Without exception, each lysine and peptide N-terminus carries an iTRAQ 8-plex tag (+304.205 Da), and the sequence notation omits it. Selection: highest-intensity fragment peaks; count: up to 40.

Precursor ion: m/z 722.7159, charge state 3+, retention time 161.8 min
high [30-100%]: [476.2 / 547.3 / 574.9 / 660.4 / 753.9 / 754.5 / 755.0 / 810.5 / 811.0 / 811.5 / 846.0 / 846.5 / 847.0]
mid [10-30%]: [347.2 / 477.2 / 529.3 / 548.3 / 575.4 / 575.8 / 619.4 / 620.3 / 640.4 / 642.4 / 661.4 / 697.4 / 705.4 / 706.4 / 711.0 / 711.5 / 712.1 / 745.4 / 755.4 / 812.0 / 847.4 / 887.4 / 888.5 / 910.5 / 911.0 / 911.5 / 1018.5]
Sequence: FSPLTANLMNLLAEN[Deamidated]GR (moderate, 80%); or another sequence or form (very weak, 20%)
Precursor neutral mass: 2165.126 Da
Ion assignments: 347.2 y3, 476.2 y4, 477.2 y4 iso1, 529.3 y5-H2O, 547.3 y5, 548.3 y5 iso1, 574.9 b8(2+), 640.4 b9(2+), 642.4 y6-H2O, 660.4 y6, 661.4 y6 iso1, 697.4 b10(2+), 753.9 b11(2+), 810.5 b12(2+), 846.5 b13(2+), 887.4 y8, 888.5 y8 iso1, 910.5 b14(2+), 1018.5 y9

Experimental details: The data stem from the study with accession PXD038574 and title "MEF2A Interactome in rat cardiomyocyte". The sample analysed here came from Rattus norvegicus. The sample: strain: Sprague Dawley; material: primary neonatal cardiomyocytes; treatment: anti-Flag immunoprecipitation; medium: DMEM/F12 with 10% fetal bovine serum; mixed conditions: 3 Flag-MEF2A transfected and 3 non-transfected control IPs. Proteins were digested with trypsin. Recorded with CID fragmentation (instrument: Orbitrap Fusion). Fragment tolerance: 0.5 m/z.